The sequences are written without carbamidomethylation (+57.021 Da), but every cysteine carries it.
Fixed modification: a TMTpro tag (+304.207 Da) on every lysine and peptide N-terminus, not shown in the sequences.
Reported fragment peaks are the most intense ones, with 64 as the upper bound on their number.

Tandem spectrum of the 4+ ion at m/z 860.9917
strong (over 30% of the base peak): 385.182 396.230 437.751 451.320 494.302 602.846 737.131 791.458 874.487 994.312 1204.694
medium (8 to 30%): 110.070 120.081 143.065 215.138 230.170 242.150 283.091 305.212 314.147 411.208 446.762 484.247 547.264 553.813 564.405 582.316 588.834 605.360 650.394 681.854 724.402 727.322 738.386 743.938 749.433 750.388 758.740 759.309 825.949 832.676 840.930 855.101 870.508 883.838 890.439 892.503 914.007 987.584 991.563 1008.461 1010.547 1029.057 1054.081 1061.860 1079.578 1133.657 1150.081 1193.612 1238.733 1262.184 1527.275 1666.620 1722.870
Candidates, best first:
  QTASVTLQAIAAQNAAVQAVNAHSNILK	90%
Calculated monoisotopic mass: 3439.9396 Da
Share of listed intensity explained: 27%
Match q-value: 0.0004
Source protein: MICOS complex subunit MIC60 (IMMT, Q16891)
Protein positions: 230-257
Peak assignments:
* 110.070 = imm. H
* 242.150 = internal AAV
* 314.147 = internal AQN
* 385.182 = internal AAQN
* 451.320 = y1
* 564.405 = y2
* 605.360 = b3
* 650.394 = y9^2
* 791.458 = b5
* 870.508 = y14^2
* 874.487 = b6-H2O
* 892.503 = b6
* 987.584 = b7-H2O
* 991.563 = y16^2
* 1054.081 = y18-NH3^2
* 1133.657 = b8
* 1204.694 = b9

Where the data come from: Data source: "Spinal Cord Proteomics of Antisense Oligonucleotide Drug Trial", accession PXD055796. Species sampled: Homo sapiens. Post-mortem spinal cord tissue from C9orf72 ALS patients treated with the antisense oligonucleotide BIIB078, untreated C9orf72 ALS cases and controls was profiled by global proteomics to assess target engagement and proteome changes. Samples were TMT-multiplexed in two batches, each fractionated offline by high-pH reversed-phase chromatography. Proteins were digested with trypsin. The instrument was Orbitrap Astral, and the fragmentation method was HCD.